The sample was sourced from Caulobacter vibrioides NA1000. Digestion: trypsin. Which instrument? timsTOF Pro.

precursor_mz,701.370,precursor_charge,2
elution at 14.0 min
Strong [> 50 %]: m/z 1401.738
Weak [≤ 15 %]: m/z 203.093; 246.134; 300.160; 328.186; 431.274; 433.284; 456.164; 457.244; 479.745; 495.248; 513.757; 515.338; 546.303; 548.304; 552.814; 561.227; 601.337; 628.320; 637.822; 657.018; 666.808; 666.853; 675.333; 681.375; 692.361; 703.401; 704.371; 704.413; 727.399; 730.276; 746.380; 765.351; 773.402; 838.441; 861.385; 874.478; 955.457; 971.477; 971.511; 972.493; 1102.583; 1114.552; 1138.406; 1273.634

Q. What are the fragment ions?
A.
  431.274 y3 +RQK
  546.303 y4 +D
  675.333 y5 +E
  746.380 y6 +A
  874.478 y7 +K
  495.248 y8²⁺ +D
  1102.583 y9 +I
  601.337 y10²⁺ +V
  300.160 b3 +AEV
  727.399 b7
  971.477 b9 +ED
  628.320 b11²⁺ +RQ
  972.493 y8-NH3
  838.441 b8-H2O
  692.361 prec-H2O²⁺
  1401.738 prec
  328.186 VID internal

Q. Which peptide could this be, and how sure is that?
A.
* AEVIDKAEDRQK	near certain

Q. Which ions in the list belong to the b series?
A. b3, b7, b9 and b11.

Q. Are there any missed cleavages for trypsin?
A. The sequence shows 2: after K6 and R10.